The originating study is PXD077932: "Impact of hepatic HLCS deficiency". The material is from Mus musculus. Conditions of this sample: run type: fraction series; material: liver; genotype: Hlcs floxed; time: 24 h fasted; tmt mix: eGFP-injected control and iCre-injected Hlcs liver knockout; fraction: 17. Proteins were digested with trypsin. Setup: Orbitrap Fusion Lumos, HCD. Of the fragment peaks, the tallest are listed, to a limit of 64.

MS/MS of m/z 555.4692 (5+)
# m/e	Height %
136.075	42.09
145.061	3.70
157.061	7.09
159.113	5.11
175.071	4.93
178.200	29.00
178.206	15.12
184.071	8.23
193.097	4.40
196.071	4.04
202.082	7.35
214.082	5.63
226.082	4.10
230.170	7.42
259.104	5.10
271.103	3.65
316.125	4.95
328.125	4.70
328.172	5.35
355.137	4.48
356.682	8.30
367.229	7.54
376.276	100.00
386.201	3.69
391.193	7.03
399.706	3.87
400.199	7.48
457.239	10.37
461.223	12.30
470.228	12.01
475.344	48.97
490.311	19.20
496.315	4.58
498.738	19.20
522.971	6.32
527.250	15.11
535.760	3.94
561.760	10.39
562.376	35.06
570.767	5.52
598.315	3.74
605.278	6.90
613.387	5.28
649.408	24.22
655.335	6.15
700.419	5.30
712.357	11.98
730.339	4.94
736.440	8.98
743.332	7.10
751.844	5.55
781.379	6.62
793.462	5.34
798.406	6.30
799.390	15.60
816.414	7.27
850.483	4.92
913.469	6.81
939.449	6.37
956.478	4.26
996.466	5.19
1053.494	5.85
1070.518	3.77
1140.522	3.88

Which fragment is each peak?
136.08  Y immonium
145.06  int. SG
157.06  int. SS-H2O
175.07  int. SS
184.07  int. SGG-H2O
202.08  int. SGG
230.17  tag ion
259.10  int. SGGG
328.17  b5^2
356.68  b6^2
367.23  b1
376.28  y1
391.19  b7-H2O^2
400.20  b7^2
470.23  b8-NH3^2
475.34  y2
498.74  b9-NH3^2
527.25  b10-NH3^2
535.76  b10^2
562.38  y3
570.77  b11-NH3^2
598.32  b4
649.41  y4
655.34  b5
712.36  b6
736.44  y5
743.33  b16-NH3^2
751.84  b16^2
781.38  b7-H2O
793.46  y6
799.39  b7
850.48  y7
939.45  b8-NH3
956.48  b8
996.47  b9-NH3
1053.49  b10-NH3
1070.52  b10
1140.52  b11-NH3

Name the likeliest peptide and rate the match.
(tmt)-HSSGGGSR(cit)GGSSSGGGYGSGGGGSSSVK(tmt)
How sure: 90%

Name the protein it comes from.
Keratin, type II cytoskeletal 2 epidermal (KRT2, P35908, Homo sapiens), residues 596 to 623.

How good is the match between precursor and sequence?
+1.1 ppm, based on a calculated m/z of 555.4686.

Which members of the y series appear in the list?
y1, y2, y3, y4, y5, y6 and y7.